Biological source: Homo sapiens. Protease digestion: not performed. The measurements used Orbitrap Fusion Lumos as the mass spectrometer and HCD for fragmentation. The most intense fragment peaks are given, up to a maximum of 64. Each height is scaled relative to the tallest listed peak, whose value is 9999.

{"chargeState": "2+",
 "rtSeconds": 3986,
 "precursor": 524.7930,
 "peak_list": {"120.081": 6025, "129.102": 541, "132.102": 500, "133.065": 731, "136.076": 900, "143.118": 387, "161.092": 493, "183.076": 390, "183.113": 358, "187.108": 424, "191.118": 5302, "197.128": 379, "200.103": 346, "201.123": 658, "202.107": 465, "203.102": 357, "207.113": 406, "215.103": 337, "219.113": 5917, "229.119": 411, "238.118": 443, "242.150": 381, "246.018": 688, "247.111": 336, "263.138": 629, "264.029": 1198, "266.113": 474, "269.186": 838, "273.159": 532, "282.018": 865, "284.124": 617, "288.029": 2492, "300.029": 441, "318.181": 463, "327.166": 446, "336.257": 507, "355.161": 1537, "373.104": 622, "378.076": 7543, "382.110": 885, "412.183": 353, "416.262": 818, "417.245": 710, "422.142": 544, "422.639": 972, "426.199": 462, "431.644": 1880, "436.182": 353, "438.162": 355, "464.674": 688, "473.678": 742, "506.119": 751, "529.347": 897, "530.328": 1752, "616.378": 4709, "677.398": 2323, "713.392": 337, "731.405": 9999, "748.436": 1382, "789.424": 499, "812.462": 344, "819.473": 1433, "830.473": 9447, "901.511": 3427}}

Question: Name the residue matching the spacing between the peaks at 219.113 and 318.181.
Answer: Taking the difference yields 99.068, in agreement with valine (V), residue mass 99.068.

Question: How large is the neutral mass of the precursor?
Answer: 1047.571 Da, obtained as 2 × (m/z − 1.00728).

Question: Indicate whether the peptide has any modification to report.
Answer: Negative.

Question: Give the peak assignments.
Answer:
132.102	y1 +L
416.262	y3 +RQ
529.347	y4 +L
616.378	y5 +S
731.405	y6 +D
830.473	y7 +V
901.511	y8 +A
219.113	b2 +FA
318.181	b3 +V
789.424	b7
242.150	y2-18
713.392	y6-18
812.462	y7-18
191.118	a2
183.113	int SL-18
187.108	int VD-28
201.123	int SL
215.103	int VD
120.081	imm. F

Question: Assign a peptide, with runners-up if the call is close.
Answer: {"FAVDSLRQL": "almost certain"}

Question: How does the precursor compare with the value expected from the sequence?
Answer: With a calculated m/z of 524.7929, the error comes to +0.1 ppm.

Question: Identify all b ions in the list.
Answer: b2, b3 and b7.

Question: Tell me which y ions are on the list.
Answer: y1, y3, y4, y5, y6, y7 and y8.

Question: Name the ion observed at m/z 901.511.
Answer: It is y8 at m/z 901.511: the last 8 residues (AVDSLRQL), charge 1+.